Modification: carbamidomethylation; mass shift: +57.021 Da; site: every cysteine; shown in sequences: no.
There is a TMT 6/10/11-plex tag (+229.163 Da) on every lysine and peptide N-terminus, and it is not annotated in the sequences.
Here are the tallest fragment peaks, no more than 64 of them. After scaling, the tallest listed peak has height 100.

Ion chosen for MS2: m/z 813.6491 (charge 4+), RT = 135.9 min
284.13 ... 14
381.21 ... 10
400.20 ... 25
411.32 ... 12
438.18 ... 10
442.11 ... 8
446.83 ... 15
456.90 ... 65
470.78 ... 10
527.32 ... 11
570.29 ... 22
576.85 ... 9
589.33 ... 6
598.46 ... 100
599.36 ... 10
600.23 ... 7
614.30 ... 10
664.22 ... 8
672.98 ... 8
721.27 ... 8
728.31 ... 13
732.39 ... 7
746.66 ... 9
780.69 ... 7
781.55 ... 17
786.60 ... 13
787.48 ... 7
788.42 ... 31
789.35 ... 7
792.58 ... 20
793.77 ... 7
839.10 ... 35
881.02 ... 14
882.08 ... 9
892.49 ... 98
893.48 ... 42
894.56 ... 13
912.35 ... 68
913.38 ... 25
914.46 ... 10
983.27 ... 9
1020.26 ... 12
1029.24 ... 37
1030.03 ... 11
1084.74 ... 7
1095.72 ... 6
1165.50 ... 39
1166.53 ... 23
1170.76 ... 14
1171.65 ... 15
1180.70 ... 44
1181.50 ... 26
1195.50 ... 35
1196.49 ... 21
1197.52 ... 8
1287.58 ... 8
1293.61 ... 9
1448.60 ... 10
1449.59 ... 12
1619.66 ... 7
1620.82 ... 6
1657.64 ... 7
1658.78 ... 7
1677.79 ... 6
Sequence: GLP(+15.99)GPPGAP(+15.99)GPQGFQGPPGEPGEPGGSGPMGPR
Reliability: outside chance
Peak identities: y(13)(2+) 598.46; b(8) 892.49; y(10) 912.35; y(10)(2+) 456.90; y(25)(2+) 1180.70; b(8) isotope 893.48; b(20)(2+) 1029.24; b(16)(2+) 839.10; y(13) 1195.50; y(17)(2+) 788.42; y(10) isotope 913.38; b(2) 400.20; b(4) 570.29; y(13) isotope 1196.49; b(8)(2+) 446.83; y(25)-H2O(2+) 1171.65; b(23)(2+) 1170.76; y(19)(2+) 881.02; b(7)(2+) 411.32; b(20)-H2O(2+) 1020.26; y(6) 614.30; y(21)(2+) 983.27; b(13)(2+) 672.98; b(12) 1287.58; y(4)-H2O 442.11; b(15) 1619.66; y(23)(2+) 1095.72; b(15) isotope 1620.82

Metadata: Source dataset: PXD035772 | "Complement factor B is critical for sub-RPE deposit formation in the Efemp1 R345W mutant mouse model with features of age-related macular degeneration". Source organism: Mus musculus. The proteins underwent trypsin digestion. Instrument used: Orbitrap Fusion Lumos. Fragmentation used: CID. Low-resolution MS/MS; allow 0.5 m/z on fragment masses.